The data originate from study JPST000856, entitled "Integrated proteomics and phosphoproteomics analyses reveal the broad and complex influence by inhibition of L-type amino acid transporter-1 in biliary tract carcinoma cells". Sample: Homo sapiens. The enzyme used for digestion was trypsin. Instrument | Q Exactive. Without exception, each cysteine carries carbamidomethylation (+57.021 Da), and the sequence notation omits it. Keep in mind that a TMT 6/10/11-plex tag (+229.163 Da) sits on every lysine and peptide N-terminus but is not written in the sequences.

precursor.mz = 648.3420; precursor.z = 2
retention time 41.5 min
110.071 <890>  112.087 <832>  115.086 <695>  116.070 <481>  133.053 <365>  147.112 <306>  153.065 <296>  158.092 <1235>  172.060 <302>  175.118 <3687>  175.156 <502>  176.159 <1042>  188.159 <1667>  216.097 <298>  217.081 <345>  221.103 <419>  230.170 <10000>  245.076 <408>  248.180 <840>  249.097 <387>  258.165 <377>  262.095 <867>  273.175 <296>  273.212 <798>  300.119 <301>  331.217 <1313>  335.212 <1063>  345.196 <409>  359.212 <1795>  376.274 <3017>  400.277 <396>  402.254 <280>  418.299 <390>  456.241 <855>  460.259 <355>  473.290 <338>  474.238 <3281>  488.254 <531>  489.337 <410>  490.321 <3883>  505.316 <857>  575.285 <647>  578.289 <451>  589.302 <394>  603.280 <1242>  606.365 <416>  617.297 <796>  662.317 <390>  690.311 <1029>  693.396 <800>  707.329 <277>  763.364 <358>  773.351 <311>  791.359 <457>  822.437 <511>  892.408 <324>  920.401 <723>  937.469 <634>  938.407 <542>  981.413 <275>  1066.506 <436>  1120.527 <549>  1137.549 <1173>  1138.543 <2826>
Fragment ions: 230.170 is whole tag, 331.217 is a(1), 359.212 is b(1), 376.274 is y(1), 474.238 is b(2), 505.316 is y(2), 575.285 is a(3), 603.280 is b(3), 606.365 is y(3), 662.317 is a(4), 690.311 is b(4), 693.396 is y(4), 763.364 is a(5), 773.351 is b(5)-H2O, 791.359 is b(5), 822.437 is y(5), 892.408 is a(6), 920.401 is b(6), 937.469 is y(6)
Candidates, best first:
1. EDESTEK, 99%
Molecular formula: C48[13C]8H92N10[15N]2O22 | Share of listed intensity explained: 45% | Protein: E3 ubiquitin-protein ligase RAD18 (RAD18, Q9NS91) | Taxon: Homo sapiens | Precursor neutral mass: 1294.669 Da | Stretches of unproven order: none